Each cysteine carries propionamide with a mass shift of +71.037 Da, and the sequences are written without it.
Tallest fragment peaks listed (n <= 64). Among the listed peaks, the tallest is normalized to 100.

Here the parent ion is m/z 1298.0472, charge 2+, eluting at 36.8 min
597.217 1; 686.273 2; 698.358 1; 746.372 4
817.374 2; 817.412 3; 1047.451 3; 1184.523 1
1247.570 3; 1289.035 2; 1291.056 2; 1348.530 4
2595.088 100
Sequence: NDAGQAECSCQVTVDDAPASENTK
Confidence: 0.60
Other contenders: none
Observed mass: 2594.080 Da
Peaks accounted for:
y7 746.372
y8 +A 817.412
y10 +DD 1047.451
y12 +TV 1247.570
b7 686.273
b12 1348.530
p-18^2 1289.035
p 2595.088

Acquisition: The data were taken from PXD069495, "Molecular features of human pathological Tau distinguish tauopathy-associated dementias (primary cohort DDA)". The origin of the sample is Homo sapiens. Experimental condition: material: cerebral cortex; clinical group: Alzheimer disease; extract: sarkosyl-insoluble fraction. The protein sample was treated with trypsin for digestion. Acquired on timsTOF Pro.